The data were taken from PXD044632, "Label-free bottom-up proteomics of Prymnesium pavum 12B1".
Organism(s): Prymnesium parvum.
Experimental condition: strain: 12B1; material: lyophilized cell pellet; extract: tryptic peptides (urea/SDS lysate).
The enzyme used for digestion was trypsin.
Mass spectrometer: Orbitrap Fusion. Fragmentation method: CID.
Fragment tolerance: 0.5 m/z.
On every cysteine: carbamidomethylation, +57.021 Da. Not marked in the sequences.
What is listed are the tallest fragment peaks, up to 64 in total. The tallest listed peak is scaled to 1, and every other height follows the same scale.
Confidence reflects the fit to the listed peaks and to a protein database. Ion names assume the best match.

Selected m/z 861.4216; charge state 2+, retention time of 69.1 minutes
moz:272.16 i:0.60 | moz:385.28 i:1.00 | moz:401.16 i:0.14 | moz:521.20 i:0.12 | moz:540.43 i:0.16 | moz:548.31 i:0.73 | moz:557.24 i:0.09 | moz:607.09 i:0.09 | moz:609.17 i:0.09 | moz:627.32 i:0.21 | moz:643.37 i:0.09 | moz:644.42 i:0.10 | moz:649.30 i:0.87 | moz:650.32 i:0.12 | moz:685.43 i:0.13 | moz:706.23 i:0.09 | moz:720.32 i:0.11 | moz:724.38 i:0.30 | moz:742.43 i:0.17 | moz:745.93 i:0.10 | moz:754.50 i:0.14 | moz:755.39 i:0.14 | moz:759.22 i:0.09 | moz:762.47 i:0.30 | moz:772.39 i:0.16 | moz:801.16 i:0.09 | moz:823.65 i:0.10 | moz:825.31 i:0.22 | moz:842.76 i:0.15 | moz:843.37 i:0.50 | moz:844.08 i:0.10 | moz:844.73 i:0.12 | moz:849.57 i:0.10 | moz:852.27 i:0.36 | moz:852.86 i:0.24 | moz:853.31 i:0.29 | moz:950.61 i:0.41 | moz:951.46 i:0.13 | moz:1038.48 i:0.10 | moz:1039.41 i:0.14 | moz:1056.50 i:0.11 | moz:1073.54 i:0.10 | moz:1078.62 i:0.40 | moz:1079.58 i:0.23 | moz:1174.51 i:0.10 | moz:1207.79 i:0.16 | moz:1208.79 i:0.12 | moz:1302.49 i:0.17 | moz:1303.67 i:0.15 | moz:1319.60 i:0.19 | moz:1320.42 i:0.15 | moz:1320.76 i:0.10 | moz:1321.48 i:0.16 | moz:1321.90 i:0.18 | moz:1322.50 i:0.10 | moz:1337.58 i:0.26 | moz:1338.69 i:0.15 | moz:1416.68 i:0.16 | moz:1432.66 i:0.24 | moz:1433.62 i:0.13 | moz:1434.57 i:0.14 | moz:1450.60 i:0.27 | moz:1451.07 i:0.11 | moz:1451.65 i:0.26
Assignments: 272.16 (y2); 385.28 (y3); 548.31 (y4); 649.30 (y5); 762.47 (y6); 950.61 (y8); 1078.62 (y9); 1207.79 (y10); 401.16 (b4); 644.42 (b6); 772.39 (b7); 1073.54 (b10); 1174.51 (b11); 1337.58 (b12); 1450.60 (b13); 627.32 (b6-17); 755.39 (b7-17); 1056.50 (b10-17); 1319.60 (b12-18); 1432.66 (b13-18); 852.27 (prec-18^2+); 650.32 (y5 isotope); 951.46 (y8 isotope); 1079.58 (y9 isotope); 1208.79 (y10 isotope); 1320.42 (b12-18 isotope); 1338.69 (b12 isotope)
Proposed sequence: TNNANEQSTLTYLPR (99%)
Modified residues: none
Calculated monoisotopic mass: 1720.8380 Da
Matched intensity: 58%
Species: Prymnesium parvum
Residues whose order the peaks leave open: T1-A4, S8-T9, P14-R15